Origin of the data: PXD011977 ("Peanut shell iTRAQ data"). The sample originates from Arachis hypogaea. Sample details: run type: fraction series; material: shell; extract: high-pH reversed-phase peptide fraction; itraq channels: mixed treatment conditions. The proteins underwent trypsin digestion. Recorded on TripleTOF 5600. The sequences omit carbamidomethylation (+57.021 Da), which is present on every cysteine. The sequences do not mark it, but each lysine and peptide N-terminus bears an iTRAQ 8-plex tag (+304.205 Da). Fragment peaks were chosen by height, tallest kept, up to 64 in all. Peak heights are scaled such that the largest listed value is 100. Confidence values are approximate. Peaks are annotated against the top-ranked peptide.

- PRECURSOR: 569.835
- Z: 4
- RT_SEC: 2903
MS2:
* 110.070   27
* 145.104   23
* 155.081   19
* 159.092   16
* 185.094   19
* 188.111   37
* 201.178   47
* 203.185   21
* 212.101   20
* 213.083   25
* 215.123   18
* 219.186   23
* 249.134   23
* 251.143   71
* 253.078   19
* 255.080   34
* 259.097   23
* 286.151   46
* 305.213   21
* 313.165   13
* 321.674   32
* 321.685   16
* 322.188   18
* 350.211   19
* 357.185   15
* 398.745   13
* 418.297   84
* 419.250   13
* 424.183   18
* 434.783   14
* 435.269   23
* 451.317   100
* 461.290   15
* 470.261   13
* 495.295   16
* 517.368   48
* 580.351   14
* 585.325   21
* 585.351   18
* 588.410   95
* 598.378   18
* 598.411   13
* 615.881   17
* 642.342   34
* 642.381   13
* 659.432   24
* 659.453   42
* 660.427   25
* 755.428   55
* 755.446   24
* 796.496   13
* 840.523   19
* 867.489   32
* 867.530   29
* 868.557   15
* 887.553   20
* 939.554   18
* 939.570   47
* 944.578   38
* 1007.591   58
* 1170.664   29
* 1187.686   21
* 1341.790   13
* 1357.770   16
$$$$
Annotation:
  451.317 y(1)
  598.378 y(2)
  796.496 y(4)
  398.745 y(4)^2
  1007.591 y(7)
  418.297 b(1)
  517.368 b(2)
  588.410 b(3)
  659.432 b(4)
  887.553 b(6)
  944.578 b(7)
  495.295 y(7)-H2O^2
  424.183 int(PDPGG)
  305.213 whole tag
Call: LVAAIDGLPDPGGPTFK, 99%
Elemental formula: C91[13C]14H170N24[15N]2O29 | Explained intensity: 32% | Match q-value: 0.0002